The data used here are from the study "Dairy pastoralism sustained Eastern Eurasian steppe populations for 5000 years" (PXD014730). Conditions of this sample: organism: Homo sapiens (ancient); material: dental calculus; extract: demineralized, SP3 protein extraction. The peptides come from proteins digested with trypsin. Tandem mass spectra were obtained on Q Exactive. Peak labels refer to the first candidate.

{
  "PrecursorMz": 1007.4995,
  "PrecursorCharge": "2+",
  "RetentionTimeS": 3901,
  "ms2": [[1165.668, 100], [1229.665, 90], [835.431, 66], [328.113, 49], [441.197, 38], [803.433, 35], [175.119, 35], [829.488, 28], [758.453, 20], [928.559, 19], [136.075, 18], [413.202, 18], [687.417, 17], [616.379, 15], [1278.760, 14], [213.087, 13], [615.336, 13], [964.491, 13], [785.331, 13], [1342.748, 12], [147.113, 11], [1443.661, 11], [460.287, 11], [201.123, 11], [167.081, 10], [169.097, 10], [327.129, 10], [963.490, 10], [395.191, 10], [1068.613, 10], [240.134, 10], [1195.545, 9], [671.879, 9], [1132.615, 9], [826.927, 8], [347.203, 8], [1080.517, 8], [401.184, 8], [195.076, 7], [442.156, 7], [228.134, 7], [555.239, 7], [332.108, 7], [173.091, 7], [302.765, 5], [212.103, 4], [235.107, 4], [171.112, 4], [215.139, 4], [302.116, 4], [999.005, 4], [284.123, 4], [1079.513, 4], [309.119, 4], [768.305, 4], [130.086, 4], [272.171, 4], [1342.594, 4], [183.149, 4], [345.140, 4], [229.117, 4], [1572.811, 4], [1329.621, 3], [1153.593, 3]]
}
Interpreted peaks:
m/z 171.112: int. VA
m/z 173.091: int. TA
m/z 175.119: y1
m/z 201.123: int. DL-CO
m/z 212.103: int. NP
m/z 213.087: b2-H2O
m/z 215.139: int. LT
m/z 229.117: int. DL
m/z 327.129: b3-H2O
m/z 328.113: b3-NH3
m/z 345.140: b3
m/z 347.203: y3
m/z 441.197: int. PDDL
m/z 442.156: int. NPDD
m/z 460.287: y4
m/z 615.336: y13^2+
m/z 616.379: y6
m/z 671.879: y14^2+
m/z 768.305: b7-NH3
m/z 785.331: b7
m/z 835.431: y17^2+
m/z 1132.615: y12
m/z 1229.665: y13
m/z 1342.748: y14
m/z 1572.811: y16
Suggested sequence: ETNPDDLPGMVAASGVLTAR
Conf.: strong
Formula: C84H140N24O31S
Precursor mass error: +0.4 ppm
Matched intensity: 48%
Backbone bonds with an ion: 9 of 19
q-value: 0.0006
Precursor neutral mass: 2012.984 Da